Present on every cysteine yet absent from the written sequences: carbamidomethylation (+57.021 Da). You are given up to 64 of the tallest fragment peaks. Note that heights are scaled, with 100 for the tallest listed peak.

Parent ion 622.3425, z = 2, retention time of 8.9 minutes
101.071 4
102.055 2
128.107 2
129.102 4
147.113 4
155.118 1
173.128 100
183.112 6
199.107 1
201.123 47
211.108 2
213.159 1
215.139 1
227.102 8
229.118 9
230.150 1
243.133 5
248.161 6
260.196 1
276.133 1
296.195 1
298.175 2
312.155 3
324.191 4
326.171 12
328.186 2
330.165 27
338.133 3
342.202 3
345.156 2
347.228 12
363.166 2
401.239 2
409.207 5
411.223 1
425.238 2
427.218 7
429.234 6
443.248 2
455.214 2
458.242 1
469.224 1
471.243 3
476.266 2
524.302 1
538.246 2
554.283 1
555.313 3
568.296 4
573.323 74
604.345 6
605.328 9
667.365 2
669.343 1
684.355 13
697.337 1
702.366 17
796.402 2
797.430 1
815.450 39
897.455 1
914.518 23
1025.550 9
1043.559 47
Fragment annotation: [(102.055, "Imm-E"), (129.102, "y1-18"), (147.113, "y1"), (173.128, "a2"), (183.112, "b2-18"), (199.107, "int EP-28"), (201.123, "b2"), (211.108, "int VE-18"), (213.159, "int VL"), (215.139, "int LE-28"), (227.102, "int EP"), (229.118, "int VE"), (230.150, "y2-18"), (243.133, "int LE"), (248.161, "y2"), (312.155, "b3-18"), (324.191, "int EVL-18"), (326.171, "int PEV"), (328.186, "int VEV"), (330.165, "b3"), (342.202, "int EVL"), (347.228, "y3"), (401.239, "a4"), (411.223, "b4-18"), (427.218, "int PEVT"), (429.234, "b4"), (455.214, "int EPEV"), (471.243, "int EVLE"), (476.266, "y4"), (524.302, "b5-18"), (555.313, "y5-18"), (573.323, "y5"), (684.355, "y6-18"), (702.366, "y6"), (815.450, "y7"), (897.455, "b8"), (914.518, "y8"), (1025.550, "y9-18"), (1043.559, "y9")]
Rank 1: TVEVLEPEVTK
Confidence: 0.99
Calculated monoisotopic mass: 1242.6707 Da
Mass error: -0.2 ppm
Intensity explained: 90%
Backbone bonds with an ion: 9 of 10
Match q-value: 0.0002
Measured neutral mass: 1242.670 Da
Order taken from the database: T1-V2

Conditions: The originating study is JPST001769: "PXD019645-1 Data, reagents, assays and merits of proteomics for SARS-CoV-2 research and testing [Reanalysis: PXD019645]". The digest was prepared with trypsin. Acquisition was done on Orbitrap Fusion Lumos.